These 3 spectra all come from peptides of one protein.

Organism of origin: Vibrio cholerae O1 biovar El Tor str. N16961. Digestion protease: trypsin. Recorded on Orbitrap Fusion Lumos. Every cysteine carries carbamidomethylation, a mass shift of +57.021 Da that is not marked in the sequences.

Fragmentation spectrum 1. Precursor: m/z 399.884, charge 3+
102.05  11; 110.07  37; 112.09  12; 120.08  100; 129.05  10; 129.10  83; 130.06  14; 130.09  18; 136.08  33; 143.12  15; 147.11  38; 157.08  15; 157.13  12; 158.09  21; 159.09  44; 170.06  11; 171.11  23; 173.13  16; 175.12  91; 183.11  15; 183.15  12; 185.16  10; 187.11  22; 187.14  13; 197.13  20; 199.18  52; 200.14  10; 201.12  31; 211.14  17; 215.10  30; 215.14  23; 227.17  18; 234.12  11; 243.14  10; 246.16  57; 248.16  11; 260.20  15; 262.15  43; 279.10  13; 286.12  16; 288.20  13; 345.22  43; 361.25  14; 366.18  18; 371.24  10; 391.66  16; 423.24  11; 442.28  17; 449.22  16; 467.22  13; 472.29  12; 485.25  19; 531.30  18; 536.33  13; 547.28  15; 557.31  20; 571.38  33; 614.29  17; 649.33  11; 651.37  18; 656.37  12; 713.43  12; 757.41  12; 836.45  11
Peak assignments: 110.07 is imm. H, 112.09 is imm. R-NH3, 158.09 is y1-NH3, 159.09 is imm. W, 175.12 is y1, 201.12 is a2, 246.16 is y2, 345.22 is y3, 366.18 is b3, 449.22 is b4-H2O, 467.22 is b4, 531.30 is y4, 649.33 is b6-H2O
Interpretation: DIHTLSWVAR
How sure: high, 99%

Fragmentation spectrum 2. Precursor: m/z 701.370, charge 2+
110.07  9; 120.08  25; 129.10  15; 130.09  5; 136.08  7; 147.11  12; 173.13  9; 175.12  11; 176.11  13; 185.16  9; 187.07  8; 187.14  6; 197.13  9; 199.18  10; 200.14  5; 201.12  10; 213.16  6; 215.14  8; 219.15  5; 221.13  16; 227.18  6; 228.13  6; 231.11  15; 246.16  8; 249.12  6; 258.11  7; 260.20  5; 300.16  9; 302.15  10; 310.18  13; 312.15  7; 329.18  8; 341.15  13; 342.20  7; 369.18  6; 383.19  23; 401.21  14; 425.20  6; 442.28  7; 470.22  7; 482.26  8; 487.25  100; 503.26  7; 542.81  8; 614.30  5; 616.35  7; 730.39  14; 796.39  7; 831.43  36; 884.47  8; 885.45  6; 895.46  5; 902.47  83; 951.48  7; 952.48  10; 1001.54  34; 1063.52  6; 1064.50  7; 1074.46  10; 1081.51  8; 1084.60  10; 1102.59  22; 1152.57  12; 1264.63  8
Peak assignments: 175.12 is y1, 187.07 is b2, 246.16 is y2, 300.16 is b3, 329.18 is internal TNL, 383.19 is b4-H2O, 401.21 is b4, 482.26 is b5-H2O, 503.26 is y4, 616.35 is y5, 730.39 is y6, 831.43 is y7, 885.45 is y8-NH3, 902.47 is y8, 1001.54 is y9, 1102.59 is y10
Interpretation: ADLTVATNLQEAR
How sure: high, 99%

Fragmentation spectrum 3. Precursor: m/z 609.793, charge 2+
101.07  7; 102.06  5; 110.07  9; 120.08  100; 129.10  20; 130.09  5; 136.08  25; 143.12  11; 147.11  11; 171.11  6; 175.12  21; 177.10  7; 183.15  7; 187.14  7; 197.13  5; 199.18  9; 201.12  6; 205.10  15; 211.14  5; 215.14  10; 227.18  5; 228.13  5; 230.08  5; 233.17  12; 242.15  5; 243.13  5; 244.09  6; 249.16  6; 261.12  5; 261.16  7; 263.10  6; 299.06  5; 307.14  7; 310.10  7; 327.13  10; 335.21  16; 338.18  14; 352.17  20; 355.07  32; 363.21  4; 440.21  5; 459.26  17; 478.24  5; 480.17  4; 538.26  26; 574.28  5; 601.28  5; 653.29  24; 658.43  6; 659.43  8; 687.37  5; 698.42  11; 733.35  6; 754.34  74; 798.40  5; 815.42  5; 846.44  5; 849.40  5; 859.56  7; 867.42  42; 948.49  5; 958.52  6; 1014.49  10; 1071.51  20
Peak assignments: 102.06 is imm. E, 120.08 is imm. F, 136.08 is imm. Y, 175.12 is y1, 177.10 is a2, 187.14 is internal LT-CO, 197.13 is internal LT-H2O, 205.10 is b2, 215.14 is internal LT, 233.17 is internal FL-CO, 261.16 is internal FL, 338.18 is y2, 352.17 is b3, 538.26 is y4, 601.28 is parent-NH3++, 653.29 is y5, 754.34 is y6, 867.42 is y7, 1014.49 is y8, 1071.51 is y9
Interpretation: FGFLTDAEYR
How sure: high, 99%

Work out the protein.
Bifunctional uridylyltransferase/uridylyl-removing enzyme (glnD, Q9KPV0).

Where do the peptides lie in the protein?
ADLTVATNLQEAR (137-149), DIHTLSWVAR (211-220), FGFLTDAEYR (234-243).

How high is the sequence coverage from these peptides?
33 of 876 residues; coverage 4%.